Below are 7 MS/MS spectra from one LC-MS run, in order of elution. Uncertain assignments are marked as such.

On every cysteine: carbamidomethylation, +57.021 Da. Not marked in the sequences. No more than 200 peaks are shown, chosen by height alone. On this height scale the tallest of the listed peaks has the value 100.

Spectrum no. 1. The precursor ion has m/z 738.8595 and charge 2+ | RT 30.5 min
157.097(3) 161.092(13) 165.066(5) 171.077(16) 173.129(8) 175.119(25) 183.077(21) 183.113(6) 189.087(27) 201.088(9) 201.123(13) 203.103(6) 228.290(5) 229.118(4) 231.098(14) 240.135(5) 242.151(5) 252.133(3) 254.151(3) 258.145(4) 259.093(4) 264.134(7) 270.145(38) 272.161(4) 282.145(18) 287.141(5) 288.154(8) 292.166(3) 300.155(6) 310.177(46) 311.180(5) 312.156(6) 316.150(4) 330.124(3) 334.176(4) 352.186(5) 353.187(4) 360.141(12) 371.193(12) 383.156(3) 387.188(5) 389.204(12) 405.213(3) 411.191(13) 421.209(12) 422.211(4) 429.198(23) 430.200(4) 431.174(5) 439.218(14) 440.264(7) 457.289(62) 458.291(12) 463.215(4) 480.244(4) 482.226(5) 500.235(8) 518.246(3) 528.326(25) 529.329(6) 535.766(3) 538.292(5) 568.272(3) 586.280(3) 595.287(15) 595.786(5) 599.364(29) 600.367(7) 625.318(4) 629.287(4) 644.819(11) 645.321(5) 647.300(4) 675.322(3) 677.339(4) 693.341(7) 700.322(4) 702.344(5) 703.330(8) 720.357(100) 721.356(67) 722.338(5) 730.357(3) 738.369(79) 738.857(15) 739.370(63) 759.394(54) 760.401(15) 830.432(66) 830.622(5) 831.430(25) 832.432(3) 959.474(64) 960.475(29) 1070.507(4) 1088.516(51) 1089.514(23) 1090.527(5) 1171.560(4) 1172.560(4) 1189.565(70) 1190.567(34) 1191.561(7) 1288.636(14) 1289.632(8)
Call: STVTEEACAAPGKR (confidence 0.99)
Chemical formula: C59H101N19O23S
Bonds covered: 10 of 13
Protein's organism: Bombyx mori
Explained peaks: a2 161.092; b2-H2O 171.077; internal TV-CO 173.129; y1 175.119; internal EA-H2O 183.077; internal TV-H2O 183.113; b2 189.087; internal EA 201.088; internal TV 201.123; internal TE-CO 203.103; internal TE 231.098; internal AAP 240.135; internal EE 259.093; b3-H2O 270.145; b3 288.154; internal TEE 360.141; b4-H2O 371.193; b4 389.204; internal TEEA 431.174; y4-NH3 440.264; y4 457.289; y4 isotope 458.291; y9++ 480.244; b5-H2O 500.235; b5 518.246; y5 528.326; y5 isotope 529.329; y11-H2O++ 586.280; y11++ 595.287; y11++ isotope 595.786; y6 599.364; y6 isotope 600.367; y12++ 644.819; y12++ isotope 645.321; b7-H2O 700.322; prec++ 738.857; y7 759.394; y7 isotope 760.401; y8 830.432; y8 isotope 831.430; y8 2nd isotope 832.432; y9 959.474; y9 isotope 960.475; y10-H2O 1070.507; y10 1088.516; y10 isotope 1089.514; y11-H2O 1171.560; y11-H2O isotope 1172.560; y11 1189.565; y11 isotope 1190.567; y11 2nd isotope 1191.561; y12 1288.636; y12 isotope 1289.632

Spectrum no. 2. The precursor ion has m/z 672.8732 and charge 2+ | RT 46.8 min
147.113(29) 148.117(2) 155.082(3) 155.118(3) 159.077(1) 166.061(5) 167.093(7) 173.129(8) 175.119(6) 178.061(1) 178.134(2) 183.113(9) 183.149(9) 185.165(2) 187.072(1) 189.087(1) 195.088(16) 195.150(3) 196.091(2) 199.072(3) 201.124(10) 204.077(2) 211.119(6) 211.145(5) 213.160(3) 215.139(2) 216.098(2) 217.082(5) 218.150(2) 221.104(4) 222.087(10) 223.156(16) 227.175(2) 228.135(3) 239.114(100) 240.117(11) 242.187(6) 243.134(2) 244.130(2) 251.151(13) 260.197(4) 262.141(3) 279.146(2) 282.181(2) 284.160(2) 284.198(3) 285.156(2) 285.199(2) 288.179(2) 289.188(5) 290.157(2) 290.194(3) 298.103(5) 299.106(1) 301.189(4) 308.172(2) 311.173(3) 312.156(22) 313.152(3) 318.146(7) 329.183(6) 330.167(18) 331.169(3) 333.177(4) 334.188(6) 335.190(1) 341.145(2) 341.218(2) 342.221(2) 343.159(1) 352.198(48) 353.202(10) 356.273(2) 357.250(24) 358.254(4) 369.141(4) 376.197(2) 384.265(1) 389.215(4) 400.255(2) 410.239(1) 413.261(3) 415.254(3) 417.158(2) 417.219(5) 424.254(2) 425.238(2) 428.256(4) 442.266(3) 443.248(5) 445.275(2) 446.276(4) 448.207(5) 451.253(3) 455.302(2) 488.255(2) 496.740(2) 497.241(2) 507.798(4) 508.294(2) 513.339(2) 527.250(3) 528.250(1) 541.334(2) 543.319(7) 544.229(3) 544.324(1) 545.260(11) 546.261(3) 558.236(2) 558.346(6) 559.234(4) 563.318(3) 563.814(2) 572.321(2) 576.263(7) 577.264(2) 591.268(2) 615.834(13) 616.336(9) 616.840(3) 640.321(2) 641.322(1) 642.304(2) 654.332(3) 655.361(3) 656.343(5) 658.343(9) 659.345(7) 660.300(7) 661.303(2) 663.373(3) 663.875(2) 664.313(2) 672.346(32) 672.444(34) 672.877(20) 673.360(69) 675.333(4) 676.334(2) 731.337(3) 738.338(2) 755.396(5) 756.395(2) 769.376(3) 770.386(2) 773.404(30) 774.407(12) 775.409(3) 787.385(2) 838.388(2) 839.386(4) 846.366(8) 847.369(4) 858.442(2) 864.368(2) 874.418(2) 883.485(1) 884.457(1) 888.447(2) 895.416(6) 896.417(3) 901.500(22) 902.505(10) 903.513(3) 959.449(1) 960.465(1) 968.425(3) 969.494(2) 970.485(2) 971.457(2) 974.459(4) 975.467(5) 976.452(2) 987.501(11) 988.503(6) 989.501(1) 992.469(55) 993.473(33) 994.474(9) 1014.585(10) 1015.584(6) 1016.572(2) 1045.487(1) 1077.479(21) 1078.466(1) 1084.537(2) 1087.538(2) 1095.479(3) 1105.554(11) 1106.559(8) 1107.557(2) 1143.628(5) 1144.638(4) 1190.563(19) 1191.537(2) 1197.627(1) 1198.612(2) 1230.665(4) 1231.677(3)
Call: LSELKTEGEPIK at M+1 (confidence 0.99)
Chemical formula: C59H102N14O21
Bonds covered: 9 of 11
Protein's organism: Bombyx mori
Explained peaks: y1 147.113; y1 isotope 148.117; a2 173.129; b2-H2O 183.113; b2 201.124; y2-H2O 242.187; y2 260.197; b3-H2O 312.156; b3 330.167; b3 isotope 331.169; y3 357.250; y3 isotope 358.254; a4 415.254; b4-H2O 425.238; b4 443.248; y8++ 451.253; y9++ 507.798; y9++ isotope 508.294; y5 543.319; y5 isotope 544.324; y10-H2O++ 563.318; y10++ 572.321; y11++ 615.834; y11++ isotope 616.336; y11++ 2nd isotope 616.840; b6-NH3 655.361; prec-H2O++ 663.373; prec-H2O++ isotope 663.875; y7-H2O 755.396; y7-H2O isotope 756.395; y7 773.404; y7 isotope 774.407; y7 2nd isotope 775.409; y8-H2O 883.485; y8 901.500; y8 isotope 902.505; y8 2nd isotope 903.513; b9-H2O 969.494; b9 987.501; b9 isotope 988.503; b9 2nd isotope 989.501; y9 1014.585; y9 isotope 1015.584; y10 1143.628; y10 isotope 1144.638; y11 1230.665; y11 isotope 1231.677

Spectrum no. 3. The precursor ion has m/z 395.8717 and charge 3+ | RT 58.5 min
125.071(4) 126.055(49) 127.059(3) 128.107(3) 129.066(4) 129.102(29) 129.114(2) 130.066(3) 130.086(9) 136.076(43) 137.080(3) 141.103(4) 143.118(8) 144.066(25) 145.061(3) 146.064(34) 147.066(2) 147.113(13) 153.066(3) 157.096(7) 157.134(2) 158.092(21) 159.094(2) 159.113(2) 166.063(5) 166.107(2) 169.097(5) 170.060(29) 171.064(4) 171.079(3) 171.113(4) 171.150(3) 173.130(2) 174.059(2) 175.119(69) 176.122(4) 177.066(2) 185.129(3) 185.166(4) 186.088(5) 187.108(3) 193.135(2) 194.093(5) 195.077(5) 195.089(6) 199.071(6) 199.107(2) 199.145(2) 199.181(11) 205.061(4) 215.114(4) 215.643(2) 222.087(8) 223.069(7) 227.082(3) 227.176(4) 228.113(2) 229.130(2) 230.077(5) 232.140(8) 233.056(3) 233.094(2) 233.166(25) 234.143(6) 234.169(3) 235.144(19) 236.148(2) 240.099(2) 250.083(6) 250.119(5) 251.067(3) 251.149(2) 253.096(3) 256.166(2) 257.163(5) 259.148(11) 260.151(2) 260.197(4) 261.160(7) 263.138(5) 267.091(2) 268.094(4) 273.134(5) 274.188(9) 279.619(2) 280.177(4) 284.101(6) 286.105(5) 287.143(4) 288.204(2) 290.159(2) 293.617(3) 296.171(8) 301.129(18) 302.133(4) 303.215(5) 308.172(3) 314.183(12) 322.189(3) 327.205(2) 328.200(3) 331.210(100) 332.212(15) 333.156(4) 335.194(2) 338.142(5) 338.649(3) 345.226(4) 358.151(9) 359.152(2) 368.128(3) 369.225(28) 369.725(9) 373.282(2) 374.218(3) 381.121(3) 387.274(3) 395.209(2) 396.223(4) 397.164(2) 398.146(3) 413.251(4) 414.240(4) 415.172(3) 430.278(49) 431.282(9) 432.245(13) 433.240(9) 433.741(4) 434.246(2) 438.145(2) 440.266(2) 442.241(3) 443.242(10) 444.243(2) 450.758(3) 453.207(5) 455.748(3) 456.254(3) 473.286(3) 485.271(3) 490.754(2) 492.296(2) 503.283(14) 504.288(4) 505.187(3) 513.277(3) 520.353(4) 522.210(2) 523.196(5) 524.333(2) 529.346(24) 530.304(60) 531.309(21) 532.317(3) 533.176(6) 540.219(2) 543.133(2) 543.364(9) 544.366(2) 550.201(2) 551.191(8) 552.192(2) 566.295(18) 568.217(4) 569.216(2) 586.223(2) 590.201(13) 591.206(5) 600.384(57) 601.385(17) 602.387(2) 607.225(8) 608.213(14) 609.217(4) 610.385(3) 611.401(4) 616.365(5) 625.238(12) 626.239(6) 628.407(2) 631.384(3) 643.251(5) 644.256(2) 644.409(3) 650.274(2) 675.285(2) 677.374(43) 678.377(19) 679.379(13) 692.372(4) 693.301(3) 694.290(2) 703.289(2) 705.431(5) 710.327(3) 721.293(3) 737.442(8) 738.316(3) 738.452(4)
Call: [Acetyl]-ENYHGLVGVR (confidence 0.85)
Chemical formula: C52H80N16O16
Bonds covered: 8 of 9
Protein's organism: Bombyx mori
Explained peaks: imm. R 129.114; imm. Y 136.076; imm. Y isotope 137.080; a1 144.066; y1-NH3 158.092; y1-NH3 isotope 159.094; y3++ 166.107; y1 175.119; y1 isotope 176.122; y4++ 215.643; internal VGV 256.166; y2-NH3 257.163; b2-H2O 268.094; y2 274.188; b2 286.105; b4++ 293.617; internal HGL 308.172; y3-NH3 314.183; internal GLVG 327.205; y3 331.210; y3 isotope 332.212; internal YHG 358.151; internal YHG isotope 359.152; y7++ 369.225; y7++ isotope 369.725; y4-NH3 413.251; internal NYH 415.172; y4 430.278; y4 isotope 431.282; y8-NH3++ 442.241; y8++ 450.758; y5 543.364; y5 isotope 544.366; b4-H2O 568.217; b4-H2O isotope 569.216; b4 586.223; y6 600.384; y6 isotope 601.385; y6 2nd isotope 602.387; b5-H2O 625.238; b5-H2O isotope 626.239; b5 643.251; b5 isotope 644.256; y7 737.442; b6-H2O 738.316; y7 isotope 738.452

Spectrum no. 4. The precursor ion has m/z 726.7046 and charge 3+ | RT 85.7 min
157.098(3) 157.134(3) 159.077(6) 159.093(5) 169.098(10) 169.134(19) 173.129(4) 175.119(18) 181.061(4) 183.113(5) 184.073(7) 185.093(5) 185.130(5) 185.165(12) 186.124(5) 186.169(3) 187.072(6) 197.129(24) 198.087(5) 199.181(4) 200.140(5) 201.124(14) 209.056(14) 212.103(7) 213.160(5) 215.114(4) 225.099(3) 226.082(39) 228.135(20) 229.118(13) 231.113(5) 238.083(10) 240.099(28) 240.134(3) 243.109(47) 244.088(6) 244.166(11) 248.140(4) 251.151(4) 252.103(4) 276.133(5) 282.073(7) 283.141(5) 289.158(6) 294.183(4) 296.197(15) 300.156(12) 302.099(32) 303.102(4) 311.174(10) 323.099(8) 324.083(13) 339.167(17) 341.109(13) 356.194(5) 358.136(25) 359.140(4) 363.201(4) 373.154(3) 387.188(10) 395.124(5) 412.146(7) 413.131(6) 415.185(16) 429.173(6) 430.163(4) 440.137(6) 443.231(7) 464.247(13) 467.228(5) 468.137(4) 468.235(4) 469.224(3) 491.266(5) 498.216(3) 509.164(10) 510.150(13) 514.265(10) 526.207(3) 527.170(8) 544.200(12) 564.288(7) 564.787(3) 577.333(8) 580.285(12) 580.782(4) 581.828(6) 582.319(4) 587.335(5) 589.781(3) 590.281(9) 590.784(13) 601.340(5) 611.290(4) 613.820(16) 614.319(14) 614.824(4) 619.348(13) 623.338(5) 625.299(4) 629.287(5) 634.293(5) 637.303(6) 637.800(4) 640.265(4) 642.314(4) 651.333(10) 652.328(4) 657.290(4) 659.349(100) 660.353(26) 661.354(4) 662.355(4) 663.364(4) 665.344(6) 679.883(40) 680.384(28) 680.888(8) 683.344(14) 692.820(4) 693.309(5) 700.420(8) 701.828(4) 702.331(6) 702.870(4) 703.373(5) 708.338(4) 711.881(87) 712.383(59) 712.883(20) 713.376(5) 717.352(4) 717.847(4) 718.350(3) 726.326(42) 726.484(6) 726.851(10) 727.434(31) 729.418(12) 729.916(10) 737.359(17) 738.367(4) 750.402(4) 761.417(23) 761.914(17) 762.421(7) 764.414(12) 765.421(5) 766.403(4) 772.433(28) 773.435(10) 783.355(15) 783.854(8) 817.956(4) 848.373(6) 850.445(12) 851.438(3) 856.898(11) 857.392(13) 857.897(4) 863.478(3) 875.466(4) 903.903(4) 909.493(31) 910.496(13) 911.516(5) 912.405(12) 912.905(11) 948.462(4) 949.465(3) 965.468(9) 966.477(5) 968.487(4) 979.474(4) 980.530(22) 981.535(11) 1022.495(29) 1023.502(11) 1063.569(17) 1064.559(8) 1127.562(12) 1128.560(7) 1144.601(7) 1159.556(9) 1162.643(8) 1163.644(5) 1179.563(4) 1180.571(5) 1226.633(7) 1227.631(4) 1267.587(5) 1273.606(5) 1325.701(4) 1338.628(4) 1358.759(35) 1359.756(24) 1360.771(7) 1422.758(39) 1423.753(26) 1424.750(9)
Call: NQDADIVPVVM[Oxidation]AHLPAGTSAR (confidence 0.99)
Chemical formula: C92H152N28O31S
Bonds covered: 14 of 20
Protein's organism: Bombyx mori
Explained peaks: y1 175.119; a2 215.114; b2-H2O 225.099; b2-NH3 226.082; b2 243.109; internal VPV 296.197; internal ADI 300.156; internal DAD 302.099; internal DAD isotope 303.102; b3-NH3 341.109; b3 358.136; b3 isotope 359.140; b4-NH3 412.146; internal DADI 415.185; b4 429.173; internal PVVM[Oxidation] 443.231; internal M[Oxidation]AHL 469.224; b5-NH3 527.170; b5 544.200; y11++ 564.288; y11++ isotope 564.787; y12++ 613.820; y12++ isotope 614.319; y12++ 2nd isotope 614.824; a6 629.287; b6-NH3 640.265; internal PVVM[Oxidation]AH 651.333; b6 657.290; y7 659.349; y7 isotope 660.353; y7 2nd isotope 661.354; y14-CH4SO++ 679.883; y14-CH4SO++ isotope 680.384; y14-CH4SO++ 2nd isotope 680.888; y14-H2O++ 702.870; y14-NH3++ 703.373; y14++ 711.881; y14++ isotope 712.383; y14++ 2nd isotope 712.883; y15-CH4SO++ 729.418; y15-CH4SO++ isotope 729.916; y15++ 761.417; y15++ isotope 761.914; y15++ 2nd isotope 762.421; y8 772.433; y8 isotope 773.435; y16++ 817.956; y17++ 875.466; y9 909.493; y9 isotope 910.496; y10 980.530; y10 isotope 981.535; y11-CH4SO 1063.569; y11 1127.562; y11 isotope 1128.560; y12-CH4SO 1162.643; y12-CH4SO isotope 1163.644; b11-H2O 1180.571; y12 1226.633; y12 isotope 1227.631; y13 1325.701; y14-CH4SO 1358.759; y14-CH4SO isotope 1359.756; y14 1422.758; y14 isotope 1423.753; y14 2nd isotope 1424.750

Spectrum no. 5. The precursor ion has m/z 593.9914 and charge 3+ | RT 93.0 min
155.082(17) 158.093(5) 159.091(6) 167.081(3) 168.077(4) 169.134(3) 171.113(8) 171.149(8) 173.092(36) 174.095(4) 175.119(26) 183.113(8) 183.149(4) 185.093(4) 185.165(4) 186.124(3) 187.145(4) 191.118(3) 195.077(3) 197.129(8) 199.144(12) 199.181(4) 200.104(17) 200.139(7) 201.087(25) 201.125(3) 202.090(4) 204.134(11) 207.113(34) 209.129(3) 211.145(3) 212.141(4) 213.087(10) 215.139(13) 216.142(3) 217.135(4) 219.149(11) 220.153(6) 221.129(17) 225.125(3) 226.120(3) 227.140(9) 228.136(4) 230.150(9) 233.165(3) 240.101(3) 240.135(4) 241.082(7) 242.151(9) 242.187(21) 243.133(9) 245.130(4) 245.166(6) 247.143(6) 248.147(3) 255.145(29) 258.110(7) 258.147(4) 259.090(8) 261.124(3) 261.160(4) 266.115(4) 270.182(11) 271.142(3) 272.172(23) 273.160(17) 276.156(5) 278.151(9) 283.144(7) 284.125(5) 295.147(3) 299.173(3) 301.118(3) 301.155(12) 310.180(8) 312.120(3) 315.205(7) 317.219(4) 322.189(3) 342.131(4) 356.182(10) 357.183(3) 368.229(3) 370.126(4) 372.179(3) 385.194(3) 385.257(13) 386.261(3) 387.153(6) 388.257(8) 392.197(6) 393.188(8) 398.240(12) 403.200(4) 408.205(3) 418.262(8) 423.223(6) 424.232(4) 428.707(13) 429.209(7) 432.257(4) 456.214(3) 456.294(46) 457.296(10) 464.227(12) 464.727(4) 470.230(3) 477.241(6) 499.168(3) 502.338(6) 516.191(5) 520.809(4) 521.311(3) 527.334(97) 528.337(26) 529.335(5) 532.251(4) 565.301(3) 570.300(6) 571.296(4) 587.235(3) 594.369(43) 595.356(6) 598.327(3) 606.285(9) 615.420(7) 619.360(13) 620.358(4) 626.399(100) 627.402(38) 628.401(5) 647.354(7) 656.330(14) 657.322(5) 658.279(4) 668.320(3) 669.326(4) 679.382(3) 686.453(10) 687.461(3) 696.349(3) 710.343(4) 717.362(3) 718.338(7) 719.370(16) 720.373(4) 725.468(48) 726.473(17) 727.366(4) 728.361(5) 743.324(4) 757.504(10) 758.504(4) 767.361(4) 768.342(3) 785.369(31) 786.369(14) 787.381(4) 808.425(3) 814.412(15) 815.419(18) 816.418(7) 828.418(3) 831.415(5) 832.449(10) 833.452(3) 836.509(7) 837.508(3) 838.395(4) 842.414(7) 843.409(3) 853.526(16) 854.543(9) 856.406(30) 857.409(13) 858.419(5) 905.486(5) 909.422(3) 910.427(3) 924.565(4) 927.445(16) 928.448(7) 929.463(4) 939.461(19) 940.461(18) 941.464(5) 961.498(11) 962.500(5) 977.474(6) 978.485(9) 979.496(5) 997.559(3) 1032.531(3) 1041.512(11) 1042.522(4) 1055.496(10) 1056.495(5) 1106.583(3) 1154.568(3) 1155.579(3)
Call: K[Formyl]IQEEEAAQVVAALPR (confidence 0.50) / [Formyl]-KIQEEEAAQVVAALPR (confidence 0.35)
Protein's organism: Bombyx mori
Explained peaks under the best match: y1-NH3 158.093; internal VA 171.113; internal VV-CO 171.149; internal EA-CO 173.092; internal EA-CO isotope 174.095; y1 175.119; internal LP-CO 183.149; internal VV 199.144; internal AQ 200.104; internal QV-CO 200.139; internal EA 201.087; internal EA isotope 202.090; internal LP 211.145; internal QV 228.136; internal QE-H2O 240.101; internal IQ 242.151; a2 242.187; y2-NH3 255.145; internal QE 258.110; b2 270.182; internal AAQ 271.142; y2 272.172; internal AQV 299.173; y3-NH3 368.229; y3 385.257; y3 isotope 386.261; internal QEE 387.153; b6++ 393.188; b3 398.240; b7++ 428.707; b7++ isotope 429.209; y4 456.294; y4 isotope 457.296; b8++ 464.227; b8++ isotope 464.727; internal QEEE 516.191; y5 527.334; y5 isotope 528.337; y5 2nd isotope 529.335; y6 626.399; y6 isotope 627.402; y6 2nd isotope 628.401; b5 656.330; y7 725.468; y7 isotope 726.473; b6-H2O 767.361; b6-NH3 768.342; b6 785.369; b6 isotope 786.369; b7-H2O 838.395; y8 853.526; b7 856.406; b7 isotope 857.409; b7 2nd isotope 858.419; y9 924.565; b8 927.445; b8 isotope 928.448; b9 1055.496; b9 isotope 1056.495; b10 1154.568; b10 isotope 1155.579

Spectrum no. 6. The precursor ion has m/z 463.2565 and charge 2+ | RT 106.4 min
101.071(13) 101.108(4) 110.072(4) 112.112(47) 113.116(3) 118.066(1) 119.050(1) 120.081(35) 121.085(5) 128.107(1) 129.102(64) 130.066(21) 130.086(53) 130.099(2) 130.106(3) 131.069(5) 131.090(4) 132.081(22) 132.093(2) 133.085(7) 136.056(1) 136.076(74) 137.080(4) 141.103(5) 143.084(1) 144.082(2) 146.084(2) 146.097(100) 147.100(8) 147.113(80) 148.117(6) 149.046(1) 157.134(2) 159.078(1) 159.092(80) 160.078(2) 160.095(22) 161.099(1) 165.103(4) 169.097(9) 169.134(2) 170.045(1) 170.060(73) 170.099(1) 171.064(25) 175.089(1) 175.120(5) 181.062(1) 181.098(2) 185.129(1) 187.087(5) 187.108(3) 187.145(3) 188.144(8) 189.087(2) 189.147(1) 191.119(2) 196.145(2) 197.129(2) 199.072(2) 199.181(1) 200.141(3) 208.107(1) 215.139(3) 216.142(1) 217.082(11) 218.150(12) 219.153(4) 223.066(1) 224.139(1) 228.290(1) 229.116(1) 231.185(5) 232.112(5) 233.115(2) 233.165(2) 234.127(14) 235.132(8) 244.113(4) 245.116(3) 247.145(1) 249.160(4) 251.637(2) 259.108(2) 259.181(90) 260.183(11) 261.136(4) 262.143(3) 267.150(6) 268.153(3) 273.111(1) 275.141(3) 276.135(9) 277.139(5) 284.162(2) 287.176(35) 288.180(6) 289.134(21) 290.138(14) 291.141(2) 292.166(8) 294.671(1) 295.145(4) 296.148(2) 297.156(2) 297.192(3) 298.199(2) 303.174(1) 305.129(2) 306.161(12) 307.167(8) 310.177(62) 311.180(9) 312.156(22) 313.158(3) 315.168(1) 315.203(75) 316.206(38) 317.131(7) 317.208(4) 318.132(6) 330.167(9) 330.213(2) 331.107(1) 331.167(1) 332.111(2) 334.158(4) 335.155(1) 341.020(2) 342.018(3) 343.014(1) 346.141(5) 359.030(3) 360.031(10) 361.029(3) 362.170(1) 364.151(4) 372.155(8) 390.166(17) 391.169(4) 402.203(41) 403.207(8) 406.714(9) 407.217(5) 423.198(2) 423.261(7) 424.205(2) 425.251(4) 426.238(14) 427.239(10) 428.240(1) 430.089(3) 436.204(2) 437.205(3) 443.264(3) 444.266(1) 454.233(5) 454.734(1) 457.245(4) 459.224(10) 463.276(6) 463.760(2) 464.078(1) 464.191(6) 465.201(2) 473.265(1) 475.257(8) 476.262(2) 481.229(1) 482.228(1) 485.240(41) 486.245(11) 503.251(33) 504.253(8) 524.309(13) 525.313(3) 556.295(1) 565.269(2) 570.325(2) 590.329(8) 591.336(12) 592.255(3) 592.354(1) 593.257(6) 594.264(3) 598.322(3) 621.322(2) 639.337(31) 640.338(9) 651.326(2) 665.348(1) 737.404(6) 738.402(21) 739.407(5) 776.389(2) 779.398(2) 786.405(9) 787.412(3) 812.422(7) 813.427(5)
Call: [Delta:H(2)C(2)]-IFDTIYK (confidence 0.90)
Bonds covered: 6 of 6
Explained peaks: imm. K 101.108; a1 112.112; a1 isotope 113.116; imm. F 120.081; imm. F isotope 121.085; y1-H2O 129.102; y1-NH3 130.086; imm. Y 136.076; imm. Y isotope 137.080; y1 147.113; y1 isotope 148.117; internal TI-CO 187.145; internal DT-CO 189.087; internal TI-H2O 197.129; internal DT-H2O 199.072; internal TI 215.139; internal TI isotope 216.142; internal DT 217.082; a2 259.181; a2 isotope 260.183; b2 287.176; b2 isotope 288.180; y2-H2O 292.166; y2 310.177; y2 isotope 311.180; internal DTI-H2O 312.156; internal DTI-H2O isotope 313.158; internal DTI 330.167; internal DTI isotope 331.167; internal FDT-H2O 346.141; internal FDT 364.151; b3 402.203; b3 isotope 403.207; y3 423.261; a4 475.257; a4 isotope 476.262; b4-H2O 485.240; b4-H2O isotope 486.245; b4 503.251; b4 isotope 504.253; y4 524.309; y4 isotope 525.313; b5-H2O 598.322; y5-H2O 621.322; y5 639.337; y5 isotope 640.338; b6 779.398; y6 786.405; y6 isotope 787.412

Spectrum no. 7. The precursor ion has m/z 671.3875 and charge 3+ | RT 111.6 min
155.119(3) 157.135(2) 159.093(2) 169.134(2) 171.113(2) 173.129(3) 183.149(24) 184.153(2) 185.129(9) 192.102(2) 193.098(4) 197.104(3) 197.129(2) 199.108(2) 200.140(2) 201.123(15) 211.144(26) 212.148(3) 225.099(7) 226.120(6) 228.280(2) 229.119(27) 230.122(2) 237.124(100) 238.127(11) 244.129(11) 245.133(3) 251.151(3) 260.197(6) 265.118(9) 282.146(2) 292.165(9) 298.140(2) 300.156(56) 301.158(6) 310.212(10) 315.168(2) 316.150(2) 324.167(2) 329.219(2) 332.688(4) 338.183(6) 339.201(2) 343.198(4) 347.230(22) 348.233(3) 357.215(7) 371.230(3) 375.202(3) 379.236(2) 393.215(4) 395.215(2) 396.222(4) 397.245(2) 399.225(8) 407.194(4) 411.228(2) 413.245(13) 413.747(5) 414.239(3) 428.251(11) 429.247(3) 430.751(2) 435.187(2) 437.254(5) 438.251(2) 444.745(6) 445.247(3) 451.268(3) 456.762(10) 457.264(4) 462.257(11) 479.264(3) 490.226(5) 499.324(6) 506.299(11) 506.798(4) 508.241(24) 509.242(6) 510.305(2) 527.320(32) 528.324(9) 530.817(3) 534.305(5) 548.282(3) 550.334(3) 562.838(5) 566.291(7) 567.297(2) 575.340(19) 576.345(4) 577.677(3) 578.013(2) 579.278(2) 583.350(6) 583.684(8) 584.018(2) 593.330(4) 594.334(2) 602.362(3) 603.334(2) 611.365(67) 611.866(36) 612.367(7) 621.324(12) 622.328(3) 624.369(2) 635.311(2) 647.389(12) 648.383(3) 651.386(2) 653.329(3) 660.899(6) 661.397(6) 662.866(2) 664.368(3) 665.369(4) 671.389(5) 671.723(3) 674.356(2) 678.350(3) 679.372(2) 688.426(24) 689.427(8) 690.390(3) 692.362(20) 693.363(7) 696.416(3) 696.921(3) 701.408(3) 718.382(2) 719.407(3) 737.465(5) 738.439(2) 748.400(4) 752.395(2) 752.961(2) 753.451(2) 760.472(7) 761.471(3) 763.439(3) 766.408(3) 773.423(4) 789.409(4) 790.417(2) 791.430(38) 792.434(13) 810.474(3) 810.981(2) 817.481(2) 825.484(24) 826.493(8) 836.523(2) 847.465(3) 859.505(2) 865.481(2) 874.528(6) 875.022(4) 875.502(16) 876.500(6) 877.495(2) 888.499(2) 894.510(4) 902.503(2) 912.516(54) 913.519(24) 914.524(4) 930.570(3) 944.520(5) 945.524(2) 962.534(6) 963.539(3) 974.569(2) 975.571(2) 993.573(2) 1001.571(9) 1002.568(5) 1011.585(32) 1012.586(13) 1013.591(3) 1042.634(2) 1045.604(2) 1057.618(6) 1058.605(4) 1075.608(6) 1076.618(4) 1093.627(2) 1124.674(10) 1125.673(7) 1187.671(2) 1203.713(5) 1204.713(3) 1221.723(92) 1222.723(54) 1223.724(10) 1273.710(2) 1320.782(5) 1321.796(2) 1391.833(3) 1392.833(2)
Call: TYKDIAVPLVSHLIDSLK (confidence 0.75)
Explained peaks: internal IA-CO 157.135; internal VP-CO 169.134; internal AV 171.113; internal SL-CO 173.129; internal PL-CO 183.149; internal PL-CO isotope 184.153; internal IA 185.129; internal SH-CO 197.104; internal VP 197.129; internal SL 201.123; internal PL 211.144; internal PL isotope 212.148; internal SH 225.099; internal DI 229.119; internal DI isotope 230.122; a2 237.124; a2 isotope 238.127; internal KD 244.129; internal KD isotope 245.133; internal HL 251.151; y2 260.197; b2 265.118; internal YK 292.165; internal IDS-H2O 298.140; internal DIA 300.156; internal DIA isotope 301.158; internal VPL 310.212; internal IDS 316.150; internal VSH 324.167; y3-H2O 329.219; internal SHL 338.183; y3 347.230; y3 isotope 348.233; internal KDI 357.215; b3-H2O 375.202; b3 393.215; b7++ 396.222; internal PLVS 397.245; internal DIAV 399.225; internal YKD 407.194; y7++ 413.245; y7++ isotope 413.747; internal KDIA 428.251; internal LVSH 437.254; b8++ 444.745; b8++ isotope 445.247; internal SHLI 451.268; y8++ 456.762; y8++ isotope 457.264; y4 462.257; internal HLID 479.264; b4-H2O 490.226; y9++ 506.299; y9++ isotope 506.798; b4 508.241; b4 isotope 509.242; internal PLVSH 534.305; y10++ 562.838; y5 575.340; y5 isotope 576.345; y16+++ 583.350; y16+++ isotope 583.684; y16+++ 2nd isotope 584.018; a5 593.330; a5 isotope 594.334; y11-H2O++ 602.362; y11++ 611.365; y11++ isotope 611.866; y11++ 2nd isotope 612.367; b5 621.324; b5 isotope 622.328; internal PLVSHL 647.389; y12++ 660.899; y12++ isotope 661.397; b12++ 662.866; a6 664.368; prec+++ 671.389; prec+++ isotope 671.723; b6-H2O 674.356; y6 688.426; y6 isotope 689.427; b6 692.362; b6 isotope 693.363; y13++ 696.416; y13++ isotope 696.921; b13++ 719.407; y14++ 752.961; a7 763.439; b7-H2O 773.423; b7 791.430; b7 isotope 792.434; y15++ 810.474; y15++ isotope 810.981; y7 825.484; y7 isotope 826.493; y16++ 874.528; y16++ isotope 875.022; y8-H2O 894.510; y8 912.516; y8 isotope 913.519; y8 2nd isotope 914.524; y9-H2O 993.573; b9 1001.571; b9 isotope 1002.568; y9 1011.585; y9 isotope 1012.586; y9 2nd isotope 1013.591; y10 1124.674; y10 isotope 1125.673; b11 1187.671; y11-H2O 1203.713; y11-H2O isotope 1204.713; y11 1221.723; y11 isotope 1222.723; y11 2nd isotope 1223.724; y12 1320.782; y12 isotope 1321.796; y13 1391.833; y13 isotope 1392.833

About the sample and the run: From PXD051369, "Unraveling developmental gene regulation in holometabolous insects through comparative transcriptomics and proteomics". The sample was sourced from Bombyx mori. The sample: material: whole animal; time: egg, freshly laid (white); stage: egg. The enzyme used for digestion was trypsin. Fragmentation by HCD; spectra measured on Orbitrap Exploris 480.